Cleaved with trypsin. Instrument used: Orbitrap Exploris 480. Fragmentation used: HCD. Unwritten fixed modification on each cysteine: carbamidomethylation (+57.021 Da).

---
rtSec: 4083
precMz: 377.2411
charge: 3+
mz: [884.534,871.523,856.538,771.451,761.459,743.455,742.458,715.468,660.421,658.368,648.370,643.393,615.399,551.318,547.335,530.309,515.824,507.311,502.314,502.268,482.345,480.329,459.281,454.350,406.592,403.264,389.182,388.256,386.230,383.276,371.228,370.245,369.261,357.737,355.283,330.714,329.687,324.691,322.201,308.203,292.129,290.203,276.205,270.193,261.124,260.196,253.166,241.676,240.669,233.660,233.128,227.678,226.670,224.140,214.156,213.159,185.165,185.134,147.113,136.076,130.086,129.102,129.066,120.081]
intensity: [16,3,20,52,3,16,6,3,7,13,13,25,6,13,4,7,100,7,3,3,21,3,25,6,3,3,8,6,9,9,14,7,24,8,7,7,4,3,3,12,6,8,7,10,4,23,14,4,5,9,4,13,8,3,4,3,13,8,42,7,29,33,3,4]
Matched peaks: 147.113 (y1+ +K), 260.196 (y2+ +I), 388.256 (y3+ +Q), 551.318 (y4+ +Y), 648.370 (y5+ +P), 324.691 (y5++), 761.459 (y6+ +L), 459.281 (y7++ +R), 515.824 (y8++ +L), 213.159 (b2+ +VL), 369.261 (b3+ +R), 185.134 (b3++), 482.345 (b4+ +L), 241.676 (b4++), 290.203 (b5++ +P), 742.458 (b6+ +Y), 129.102 (y1-H2O+), 130.086 (y1-NH3+), 370.245 (y3-H2O+), 371.228 (y3-NH3+), 507.311 (y8-NH3++), 185.165 (a2+), 454.350 (a4+), 233.128 (int(PY-CO)), 261.124 (int(PY)), 270.193 (int(LR)), 292.129 (int(YQ)), 383.276 (int(LRL)), 389.182 (int(PYQ)), 480.329 (int(LRLP)), 502.268 (int(LPYQ)), 530.309 (int(RLPY)), 136.076 (Imm-Y)
Likeliest peptide: VLRLPYQIK
Probability: 0.99
Modified residues: none | Monoisotopic mass: 1128.7019 Da | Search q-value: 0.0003 | Neutral mass: 1128.701 Da | Order not shown by the fragments: none